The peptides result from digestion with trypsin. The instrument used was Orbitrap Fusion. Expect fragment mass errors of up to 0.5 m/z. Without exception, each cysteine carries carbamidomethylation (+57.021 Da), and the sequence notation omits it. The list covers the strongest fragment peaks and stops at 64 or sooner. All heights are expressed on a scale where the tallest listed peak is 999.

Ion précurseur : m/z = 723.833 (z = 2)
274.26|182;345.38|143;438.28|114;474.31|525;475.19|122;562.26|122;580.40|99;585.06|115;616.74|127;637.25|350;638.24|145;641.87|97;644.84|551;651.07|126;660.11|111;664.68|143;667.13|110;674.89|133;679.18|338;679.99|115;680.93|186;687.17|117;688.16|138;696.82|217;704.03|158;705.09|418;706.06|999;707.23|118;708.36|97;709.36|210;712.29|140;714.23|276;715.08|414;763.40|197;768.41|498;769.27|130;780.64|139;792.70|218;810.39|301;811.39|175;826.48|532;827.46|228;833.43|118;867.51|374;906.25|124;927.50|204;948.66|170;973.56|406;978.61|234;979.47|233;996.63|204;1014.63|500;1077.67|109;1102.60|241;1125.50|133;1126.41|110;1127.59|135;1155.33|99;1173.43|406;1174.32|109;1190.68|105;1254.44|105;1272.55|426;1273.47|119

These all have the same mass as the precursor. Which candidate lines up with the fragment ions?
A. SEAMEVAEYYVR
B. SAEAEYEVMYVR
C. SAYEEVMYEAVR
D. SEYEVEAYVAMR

C = SAYEEVMYEAVR. In terms of matched b and y ions, the counts are 5 for A, 9 for B, 16 for C and 2 for D.

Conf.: 0.99
Ions assigned: [(274.26, "y2"), (345.38, "y3"), (474.31, "y4"), (475.19, "y4 isotope"), (562.26, "b5-H2O"), (580.40, "b5"), (637.25, "y5"), (638.24, "y5 isotope"), (644.84, "y10++"), (679.18, "b6"), (679.99, "b6 isotope"), (715.08, "prec-H2O++"), (768.41, "y6"), (769.27, "y6 isotope"), (810.39, "b7"), (811.39, "b7 isotope"), (867.51, "y7"), (973.56, "b8"), (996.63, "y8"), (1102.60, "b9"), (1125.50, "y9"), (1126.41, "y9 isotope"), (1173.43, "b10"), (1174.32, "b10 isotope"), (1254.44, "b11-H2O"), (1272.55, "b11"), (1273.47, "b11 isotope")]